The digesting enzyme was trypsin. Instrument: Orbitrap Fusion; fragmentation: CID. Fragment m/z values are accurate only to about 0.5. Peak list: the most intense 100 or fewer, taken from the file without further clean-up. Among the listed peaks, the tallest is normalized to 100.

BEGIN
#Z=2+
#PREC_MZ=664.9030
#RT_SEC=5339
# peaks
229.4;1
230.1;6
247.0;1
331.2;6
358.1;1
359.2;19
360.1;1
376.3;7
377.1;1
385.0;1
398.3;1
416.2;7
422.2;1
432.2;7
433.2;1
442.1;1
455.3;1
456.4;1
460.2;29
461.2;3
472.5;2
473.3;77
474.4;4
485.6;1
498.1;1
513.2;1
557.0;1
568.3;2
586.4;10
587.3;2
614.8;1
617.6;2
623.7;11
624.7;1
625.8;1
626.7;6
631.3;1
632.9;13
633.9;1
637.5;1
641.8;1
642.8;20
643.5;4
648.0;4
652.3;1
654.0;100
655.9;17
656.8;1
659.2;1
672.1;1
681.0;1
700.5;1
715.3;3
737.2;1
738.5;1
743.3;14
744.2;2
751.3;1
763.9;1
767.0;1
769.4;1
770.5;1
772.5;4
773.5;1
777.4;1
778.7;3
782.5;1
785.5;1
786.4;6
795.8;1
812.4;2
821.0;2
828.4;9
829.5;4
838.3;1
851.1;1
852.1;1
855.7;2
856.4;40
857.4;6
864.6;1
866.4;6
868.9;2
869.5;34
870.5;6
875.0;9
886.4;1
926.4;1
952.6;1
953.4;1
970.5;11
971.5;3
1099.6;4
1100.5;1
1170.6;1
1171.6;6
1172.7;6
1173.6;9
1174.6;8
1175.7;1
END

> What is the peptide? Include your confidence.
1. (tmt)-ETPWLPK(tmt)	very high, 99%

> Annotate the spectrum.
331.2 a1, 359.2 b1, 360.1 b1+i, 376.3 y1, 377.1 y1+i, 432.2 a2, 460.2 b2, 461.2 b2+i, 473.3 y2, 474.4 y2+i, 568.3 y3-H2O, 586.4 y3, 587.3 y3+i, 655.9 precursor-H2O(2+), 715.3 a4, 743.3 b4, 744.2 b4+i, 772.5 y4, 773.5 y4+i, 828.4 a5, 856.4 b5, 857.4 b5+i, 869.5 y5, 870.5 y5+i, 970.5 y6, 971.5 y6+i

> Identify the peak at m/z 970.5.
m/z 970.5 is assigned as y6, that is, the last 6 residues (TPWLPK), charge 1+.

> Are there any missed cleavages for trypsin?
The peptide contains none.